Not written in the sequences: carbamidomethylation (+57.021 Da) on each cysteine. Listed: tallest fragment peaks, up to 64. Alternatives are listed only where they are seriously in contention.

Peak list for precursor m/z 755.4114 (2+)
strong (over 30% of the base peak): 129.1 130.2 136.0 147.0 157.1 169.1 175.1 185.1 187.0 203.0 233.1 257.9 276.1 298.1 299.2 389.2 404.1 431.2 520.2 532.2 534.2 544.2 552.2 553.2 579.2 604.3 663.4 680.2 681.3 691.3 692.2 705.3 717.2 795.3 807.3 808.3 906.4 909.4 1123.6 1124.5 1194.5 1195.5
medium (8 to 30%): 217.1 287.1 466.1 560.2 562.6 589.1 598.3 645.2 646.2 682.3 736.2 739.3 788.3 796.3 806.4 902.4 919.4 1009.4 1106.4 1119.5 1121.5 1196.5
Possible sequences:
- TTLANTLDKYIEK, probability 0.99
Mods: none
Formula: C67H112N16O23
Theoretical neutral mass: 1508.8086 Da
Error: -0.2 ppm
Matched intensity: 28%
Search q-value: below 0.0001
From protein: Thioredoxin (Tery_3312, Q10ZA8)
Residues: 97-109
Organism: Trichodesmium erythraeum
Observed mass: 1508.808 Da
Residues whose order the peaks leave open: T6-L7
Fragment ions: 147.0: y(1) +K, 276.1: y(2) +E, 389.2: y(3) +I, 552.2: y(4) +Y, 680.2: y(5) +K, 795.3: y(6) +D, 1009.4: y(8) +TL, 1123.6: y(9) +N, 1194.5: y(10) +A, 598.3: y(10)²⁺, 203.0: b(2) +TT, 1121.5: b(10), 298.1: b(3)-H2O, 175.1: a(2), 136.0: imm. Y, 796.3: y(6) M+1

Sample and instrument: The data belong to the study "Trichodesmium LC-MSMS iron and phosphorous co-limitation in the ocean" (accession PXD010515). The sample was taken from Trichodesmium erythraeum IMS101. Sample details: strain: IMS101. Enzyme: trypsin. Recorded on Orbitrap Fusion. MS2 resolution: low (0.5 m/z tolerance).